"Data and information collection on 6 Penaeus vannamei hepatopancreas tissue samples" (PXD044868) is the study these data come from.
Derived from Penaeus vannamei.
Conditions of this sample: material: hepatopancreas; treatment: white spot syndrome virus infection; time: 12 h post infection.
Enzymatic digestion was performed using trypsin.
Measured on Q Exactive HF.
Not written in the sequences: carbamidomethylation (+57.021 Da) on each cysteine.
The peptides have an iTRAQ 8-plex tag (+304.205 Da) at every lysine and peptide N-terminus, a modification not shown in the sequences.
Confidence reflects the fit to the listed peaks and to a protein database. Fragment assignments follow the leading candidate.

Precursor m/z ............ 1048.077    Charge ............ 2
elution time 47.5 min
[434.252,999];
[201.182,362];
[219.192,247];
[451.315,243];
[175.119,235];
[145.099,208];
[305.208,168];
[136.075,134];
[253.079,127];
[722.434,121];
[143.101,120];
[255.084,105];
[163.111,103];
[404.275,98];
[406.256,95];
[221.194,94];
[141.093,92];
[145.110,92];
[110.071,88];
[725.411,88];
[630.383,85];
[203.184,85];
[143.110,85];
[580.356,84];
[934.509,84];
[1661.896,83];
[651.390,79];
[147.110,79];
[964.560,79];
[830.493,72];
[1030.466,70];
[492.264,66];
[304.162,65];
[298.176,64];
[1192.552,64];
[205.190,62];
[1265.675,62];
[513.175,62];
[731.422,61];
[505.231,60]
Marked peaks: 451.32: y(1); 580.36: y(2); 651.39: y(3); 722.43: y(4); 964.56: y(6); 1265.68: y(8); 1661.90: y(12); 434.25: b(1); 630.38: b(3); 731.42: b(4); 830.49: b(5); 406.26: a(1); 298.18: internal PVT
Rank 1: EPVTVWDLEAAEK, almost certain
Modified residues: only the fixed ones
Calculated mass: 2094.1458 Da
Bonds covered: 9 of 12
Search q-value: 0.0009
Protein: Spermidine synthase (C7M84_016375, A0A3R7PB12)
Location: 261-273
Taxon: Penaeus vannamei
Observed mass: 2094.139 Da
Order not shown by the fragments: P2-V3, W6-D7, L8-E9